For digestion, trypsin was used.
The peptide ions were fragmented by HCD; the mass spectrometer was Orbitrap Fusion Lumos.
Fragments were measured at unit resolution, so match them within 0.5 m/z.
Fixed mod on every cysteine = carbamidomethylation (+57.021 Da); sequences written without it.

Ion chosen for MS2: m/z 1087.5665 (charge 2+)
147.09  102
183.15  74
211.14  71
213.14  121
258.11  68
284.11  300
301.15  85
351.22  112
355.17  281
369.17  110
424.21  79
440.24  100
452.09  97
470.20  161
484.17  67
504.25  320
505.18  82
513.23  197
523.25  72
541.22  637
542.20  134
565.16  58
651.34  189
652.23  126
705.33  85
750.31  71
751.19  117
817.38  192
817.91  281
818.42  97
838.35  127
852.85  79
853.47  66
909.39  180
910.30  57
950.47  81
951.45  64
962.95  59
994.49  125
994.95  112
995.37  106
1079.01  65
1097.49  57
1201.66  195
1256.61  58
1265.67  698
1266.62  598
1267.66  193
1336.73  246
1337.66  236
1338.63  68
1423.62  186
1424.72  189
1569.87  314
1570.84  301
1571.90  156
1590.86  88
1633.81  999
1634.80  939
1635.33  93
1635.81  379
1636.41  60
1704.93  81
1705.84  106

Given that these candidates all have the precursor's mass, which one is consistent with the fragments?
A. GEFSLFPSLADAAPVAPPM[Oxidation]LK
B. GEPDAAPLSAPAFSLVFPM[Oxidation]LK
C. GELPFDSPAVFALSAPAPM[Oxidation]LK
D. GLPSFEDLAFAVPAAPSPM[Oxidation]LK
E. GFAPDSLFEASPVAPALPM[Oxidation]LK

Option: B; peptide: GEPDAAPLSAPAFSLVFPM[Oxidation]LK.

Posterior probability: 0.99
Peak identities:
147.09: y1
504.25: y4
651.34: y5
750.31: y6
950.47: y8
1097.49: y9
1265.67: y11
1336.73: y12
1423.62: y13
1633.81: y15
817.91: y15++
1704.93: y16
852.85: y16++
994.49: y19++
284.11: b3
470.20: b5
541.22: b6
838.35: b9
909.39: b10
1424.72: b15
452.09: b5-H2O
523.25: b6-H2O
513.23: a6
505.18: y4 isotope
542.20: b6 isotope
910.30: b10 isotope
1266.62: y11 isotope
1337.66: y12 isotope
1634.80: y15 isotope
1705.84: y16 isotope